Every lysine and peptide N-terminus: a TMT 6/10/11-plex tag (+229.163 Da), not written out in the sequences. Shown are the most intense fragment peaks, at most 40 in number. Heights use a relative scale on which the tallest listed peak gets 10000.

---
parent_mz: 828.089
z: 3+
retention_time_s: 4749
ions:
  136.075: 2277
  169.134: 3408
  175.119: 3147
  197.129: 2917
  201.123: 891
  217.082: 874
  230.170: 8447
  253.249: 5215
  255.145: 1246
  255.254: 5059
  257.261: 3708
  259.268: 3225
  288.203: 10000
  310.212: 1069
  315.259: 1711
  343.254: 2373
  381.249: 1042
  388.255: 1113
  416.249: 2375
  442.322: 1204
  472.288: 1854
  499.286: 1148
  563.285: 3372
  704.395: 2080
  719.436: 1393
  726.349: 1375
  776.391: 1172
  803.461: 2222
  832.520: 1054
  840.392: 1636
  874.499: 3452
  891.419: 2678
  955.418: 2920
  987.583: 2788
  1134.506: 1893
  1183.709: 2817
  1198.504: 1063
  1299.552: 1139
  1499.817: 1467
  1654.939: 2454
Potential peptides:
#1 WM[Oxidation]YNDQDTPVIAVSLTDIR (0.98)
Formula: C107[13C]4H173N26[15N]O35S | Intensity explained: 68% | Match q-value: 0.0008 | Specificity: one end was not made by the enzyme | Order not fixed by the main ion series: Q6-D7, P9-V10, S14-D17
Annotated peaks: 136.08 = Y immonium | 169.13 = internal-PV-CO | 175.12 = y1 | 197.13 = internal-PV | 201.12 = internal-SL | 217.08 = internal-DT | 230.17 = cleaved tag | 288.20 = y2 | 310.21 = internal-PVI | 381.25 = internal-PVIA | 388.26 = a1 | 416.25 = b1 | 499.29 = b2-CH4SO | 563.29 = b2 | 704.40 = y6 | 726.35 = b3 | 776.39 = b4-CH4SO | 803.46 = y7 | 840.39 = b4 | 874.50 = y8 | 891.42 = b5-CH4SO | 955.42 = b5 | 987.58 = y9 | 1134.51 = b7-CH4SO | 1183.71 = y11 | 1198.50 = b7 | 1299.55 = b8

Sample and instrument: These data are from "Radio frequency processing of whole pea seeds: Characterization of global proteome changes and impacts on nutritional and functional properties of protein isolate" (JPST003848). Sample origin: Lathyrus oleraceus subsp. oleraceus. Experimental condition: material: seed protein isolate. Cleaved with trypsin. MS/MS acquired on Q Exactive.